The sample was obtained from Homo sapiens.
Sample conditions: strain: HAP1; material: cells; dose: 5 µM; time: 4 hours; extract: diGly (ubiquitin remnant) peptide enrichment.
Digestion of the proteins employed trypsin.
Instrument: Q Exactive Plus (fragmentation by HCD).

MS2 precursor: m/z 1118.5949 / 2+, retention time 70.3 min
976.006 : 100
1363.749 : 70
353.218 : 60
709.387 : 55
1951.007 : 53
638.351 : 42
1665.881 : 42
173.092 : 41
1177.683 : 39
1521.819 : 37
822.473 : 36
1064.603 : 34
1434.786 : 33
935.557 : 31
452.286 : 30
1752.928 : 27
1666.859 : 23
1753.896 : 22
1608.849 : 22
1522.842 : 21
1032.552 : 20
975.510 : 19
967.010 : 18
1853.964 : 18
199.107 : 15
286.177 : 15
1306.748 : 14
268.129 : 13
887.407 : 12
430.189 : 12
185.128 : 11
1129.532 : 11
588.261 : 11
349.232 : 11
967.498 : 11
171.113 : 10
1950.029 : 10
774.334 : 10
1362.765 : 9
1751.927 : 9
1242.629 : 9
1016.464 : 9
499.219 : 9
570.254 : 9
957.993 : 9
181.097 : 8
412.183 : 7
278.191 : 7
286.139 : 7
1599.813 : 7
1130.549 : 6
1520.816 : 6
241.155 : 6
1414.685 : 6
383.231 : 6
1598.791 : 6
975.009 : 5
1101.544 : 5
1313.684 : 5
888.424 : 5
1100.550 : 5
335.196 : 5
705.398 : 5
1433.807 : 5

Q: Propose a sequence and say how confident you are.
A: TALPTSGSSAGELELLAGEVPAR[Label:13C(6)15N(4)] - 0.99

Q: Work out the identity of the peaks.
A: 976.01 [y20(2+)] | 1363.75 [y13] | 353.22 [y3] | 709.39 [y7] | 1951.01 [y20] | 638.35 [y6] | 1665.88 [y17] | 173.09 [b2] | 1177.68 [y11] | 1521.82 [y15] | 822.47 [y8] | 1064.60 [y10] | 1434.79 [y14] | 935.56 [y9] | 452.29 [y4] | 1608.85 [y16] | 1032.55 [y21(2+)] | 967.01 [y20-18(2+)] | 1853.96 [y19] | 199.11 [int. PT] | 286.18 [b3] | 268.13 [int. PTS-18] | 185.13 [y1] | 967.50 [y20-17(2+)] | 171.11 [int. PT-28] | 181.10 [int. PT-18] | 286.14 [int. PTS] | 383.23 [b4]